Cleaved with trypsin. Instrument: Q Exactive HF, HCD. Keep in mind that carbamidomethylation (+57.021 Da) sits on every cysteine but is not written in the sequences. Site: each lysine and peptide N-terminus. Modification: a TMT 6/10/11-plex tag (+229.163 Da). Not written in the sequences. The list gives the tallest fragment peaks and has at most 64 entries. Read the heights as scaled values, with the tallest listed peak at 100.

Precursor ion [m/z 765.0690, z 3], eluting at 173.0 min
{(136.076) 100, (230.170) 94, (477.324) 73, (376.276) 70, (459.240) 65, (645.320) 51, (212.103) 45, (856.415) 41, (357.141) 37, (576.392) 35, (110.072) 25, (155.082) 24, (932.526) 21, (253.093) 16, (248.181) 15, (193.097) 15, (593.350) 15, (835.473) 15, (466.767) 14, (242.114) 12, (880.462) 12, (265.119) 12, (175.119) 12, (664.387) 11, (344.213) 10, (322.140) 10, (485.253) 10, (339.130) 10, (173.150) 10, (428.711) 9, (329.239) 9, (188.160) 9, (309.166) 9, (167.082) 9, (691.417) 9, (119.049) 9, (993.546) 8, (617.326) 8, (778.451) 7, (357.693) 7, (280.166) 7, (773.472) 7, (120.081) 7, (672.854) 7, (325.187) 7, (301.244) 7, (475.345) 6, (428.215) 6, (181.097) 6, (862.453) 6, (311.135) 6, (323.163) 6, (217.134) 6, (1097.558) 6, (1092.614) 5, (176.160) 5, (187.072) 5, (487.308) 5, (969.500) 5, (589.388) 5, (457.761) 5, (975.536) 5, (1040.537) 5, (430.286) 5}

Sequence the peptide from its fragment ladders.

The precursor is at m/z 765.0690, its charge is 3+, and its neutral mass is 2292.185 Da.

y fragments, read from the C-terminus, starting with one water and one proton (19.018):
y1 376.276: +357.258 = K(+229.16)
y2 477.324: +101.048 = T
y3 576.392: +99.068 = V
y4 691.417: +115.025 = D
y5 778.451: +87.034 = S
y6 835.473: +57.022 = G
y7 932.526: +97.053 = P
From: last y ion; to: whole peptide (MH+); difference: 1360.67 = a gap (residues unknown)

b fragments, read from the N-terminus, starting with one proton (1.007):
b1 344.213: +343.206 = N with the terminal +229.16
b2 459.240: +115.027 = D
b3 645.320: +186.080 = W
b5 856.415: +211.095 = a mass that would fit N + P
b6 969.500: +113.085 = L/I
b7 1040.537: +71.037 = A
b8 1097.558: +57.021 = G

Given the precursor mass, the b ion at 1097.558 and the y ion at 932.526 break bonds that are 264.12 apart: a mass that would fit T + Y

Combined: NDW[211.095 Da]LAG[264.12 Da]PGSDVTK. These steps give only the mass of each gap. Mass does not tell L from I, so L stands for either.

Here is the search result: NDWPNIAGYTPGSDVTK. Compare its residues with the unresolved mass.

211.095: PN, 211.096 by calculation
264.12: YT, 264.111 by calculation
Its calculated mass is 2292.179 Da, and the precursor gives 2292.185.

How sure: firm
Fragment assignments:
imm. Y 136.08
internal PG 155.08
internal PN 212.10
tag ion 230.17
internal PGS 242.11
internal YT 265.12
internal GYT 322.14
internal PNI 325.19
b1 344.21
internal PGSD 357.14
y1 376.28
y7-18^2+ 457.76
b2 459.24
y7^2+ 466.77
y2 477.32
y3 576.39
a3 617.33
b3 645.32
y4 691.42
y5 778.45
y6 835.47
b5 856.42
y7 932.53
b6 969.50
b7 1040.54
b8 1097.56